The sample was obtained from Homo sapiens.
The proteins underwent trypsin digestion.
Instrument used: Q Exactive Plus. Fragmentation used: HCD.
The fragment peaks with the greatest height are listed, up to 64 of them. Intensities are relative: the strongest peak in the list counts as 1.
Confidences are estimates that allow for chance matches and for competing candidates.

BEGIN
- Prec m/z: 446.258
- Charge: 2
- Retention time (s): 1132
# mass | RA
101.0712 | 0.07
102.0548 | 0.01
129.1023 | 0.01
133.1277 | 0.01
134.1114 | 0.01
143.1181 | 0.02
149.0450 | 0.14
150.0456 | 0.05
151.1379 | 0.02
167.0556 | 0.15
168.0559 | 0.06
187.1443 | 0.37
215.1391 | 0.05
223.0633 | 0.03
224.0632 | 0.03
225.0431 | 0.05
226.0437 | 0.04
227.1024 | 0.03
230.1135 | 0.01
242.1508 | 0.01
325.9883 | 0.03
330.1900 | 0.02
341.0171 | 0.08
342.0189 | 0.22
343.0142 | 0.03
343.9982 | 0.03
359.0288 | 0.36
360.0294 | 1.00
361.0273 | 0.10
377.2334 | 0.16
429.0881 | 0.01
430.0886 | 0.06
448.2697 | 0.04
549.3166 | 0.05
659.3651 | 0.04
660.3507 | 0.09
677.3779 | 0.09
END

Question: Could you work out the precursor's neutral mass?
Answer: Mass (neutral) 890.501 Da, computed as (m/z − 1.00728) × 2.

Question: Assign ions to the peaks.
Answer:
- y1 +K(+4.03), 151.14
- y3 +PE, 377.23
- y4 +A, 448.27
- y5 +T, 549.32
- y6 +Q, 677.38
- b2 +TL, 215.14
- y1-18, 133.13
- y1-17, 134.11
- y6-18, 659.37
- y6-17, 660.35
- y6-18^2, 330.19
- a2, 187.14
- immonium Q, 101.07
- immonium E, 102.05

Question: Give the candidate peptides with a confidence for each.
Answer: TLQTAPEK(+4.03), probability 99%

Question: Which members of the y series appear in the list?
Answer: y1, y3, y4, y5 and y6.